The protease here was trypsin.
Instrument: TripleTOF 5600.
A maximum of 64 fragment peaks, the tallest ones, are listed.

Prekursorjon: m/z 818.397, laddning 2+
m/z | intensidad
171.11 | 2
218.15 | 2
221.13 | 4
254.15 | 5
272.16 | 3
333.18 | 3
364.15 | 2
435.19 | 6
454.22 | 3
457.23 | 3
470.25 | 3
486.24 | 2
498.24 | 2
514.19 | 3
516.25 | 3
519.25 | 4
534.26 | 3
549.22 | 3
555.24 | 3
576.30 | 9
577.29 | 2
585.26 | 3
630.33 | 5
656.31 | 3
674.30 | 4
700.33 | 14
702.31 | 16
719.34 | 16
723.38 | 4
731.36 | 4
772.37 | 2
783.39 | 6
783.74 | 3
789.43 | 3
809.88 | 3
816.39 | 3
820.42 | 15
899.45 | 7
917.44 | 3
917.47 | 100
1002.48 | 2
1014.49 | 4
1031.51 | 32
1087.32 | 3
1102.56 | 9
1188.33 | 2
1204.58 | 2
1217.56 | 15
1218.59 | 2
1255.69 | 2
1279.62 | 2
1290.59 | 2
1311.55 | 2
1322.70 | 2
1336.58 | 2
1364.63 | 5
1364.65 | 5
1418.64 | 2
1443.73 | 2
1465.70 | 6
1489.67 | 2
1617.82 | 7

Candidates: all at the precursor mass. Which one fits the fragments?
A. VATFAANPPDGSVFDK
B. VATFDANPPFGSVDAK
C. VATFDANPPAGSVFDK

It is B, VATFDANPPFGSVDAK. Matched ions (b and y): 7 for A, 20 for B and 15 for C.

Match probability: 0.99
Marked peaks: 171.11: b2, 218.15: y2, 254.15: b3-H2O, 272.16: b3, 333.18: y3, 364.15: int(TFD), 435.19: int(ATFD), 516.25: y10^2+, 534.26: b5, 576.30: y6, 577.29: y6 isotope, 674.30: y13-NH3^2+, 702.31: b7-NH3, 719.34: b7, 723.38: y7, 809.88: parent-NH3^2+, 816.39: b8, 820.42: y8, 899.45: y9-H2O, 917.47: y9, 1014.49: y10-NH3, 1031.51: y10, 1102.56: y11, 1204.58: b12, 1217.56: y12, 1364.65: y13, 1418.64: b14, 1465.70: y14, 1489.67: b15